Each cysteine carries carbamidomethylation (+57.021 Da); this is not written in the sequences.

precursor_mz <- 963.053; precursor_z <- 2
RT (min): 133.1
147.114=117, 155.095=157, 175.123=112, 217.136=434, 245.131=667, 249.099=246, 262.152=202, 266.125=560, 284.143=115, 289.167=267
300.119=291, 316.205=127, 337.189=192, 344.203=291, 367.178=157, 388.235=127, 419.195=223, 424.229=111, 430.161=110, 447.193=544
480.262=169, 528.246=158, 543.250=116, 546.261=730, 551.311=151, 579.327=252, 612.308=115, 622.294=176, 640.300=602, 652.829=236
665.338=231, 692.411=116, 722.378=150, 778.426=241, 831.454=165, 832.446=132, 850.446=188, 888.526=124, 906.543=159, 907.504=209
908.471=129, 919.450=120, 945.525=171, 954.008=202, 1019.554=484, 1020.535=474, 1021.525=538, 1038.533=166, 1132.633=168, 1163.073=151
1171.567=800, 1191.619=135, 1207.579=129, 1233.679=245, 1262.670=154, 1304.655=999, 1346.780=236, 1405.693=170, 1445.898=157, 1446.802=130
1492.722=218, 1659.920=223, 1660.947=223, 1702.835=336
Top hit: HQTLVLTLPTVAFLEDK
Confidence: confident, 99%
Modifications: none; Chemical formula: C89H145N21O26; Monoisotopic mass: 1924.0670 Da; Cleavages seen: 9 of 16; From protein: Large ribosomal subunit protein uL4m (MRPL4, Q9BYD3); Taxon: Homo sapiens; Precursor neutral mass: 1924.091 Da; Order not shown by the fragments: H1-Q2, P9-V11, A12-D16
Fragment annotation:
147.11: y1
249.10: b2-NH3
266.13: b2
367.18: b3
480.26: b4
579.33: b5
692.41: b6
722.38: y6
888.53: b8-H2O
906.54: b8
1019.55: y9
1132.63: y10
1233.68: y11
1346.78: y12
Probable co-eluting peptide: SDPFVPPAASSEPLSTPWNELNYVGGR (3+, m/z 963.15): y3 289.17, b3 300.12, y4 388.24, b4 447.19, b5 546.26, y6 665.34, y7 778.43, y11 1304.66, y12 1405.69, y13 1492.72

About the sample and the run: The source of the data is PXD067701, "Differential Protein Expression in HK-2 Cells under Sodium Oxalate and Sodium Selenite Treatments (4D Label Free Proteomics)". The sample originates from Homo sapiens. Human proximal tubular HK-2 cells were exposed to sodium oxalate (with sodium selenite also studied) to investigate oxalate-induced injury and ferroptosis by label-free proteomics. These runs hold untreated HK-2 cells and sodium oxalate-treated cells, three replicates each. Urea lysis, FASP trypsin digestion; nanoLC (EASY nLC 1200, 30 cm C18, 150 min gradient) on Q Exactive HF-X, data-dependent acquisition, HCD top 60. Sample details: strain: HK-2; material: cells. The enzyme used for digestion was trypsin. MS/MS fragmentation: HCD.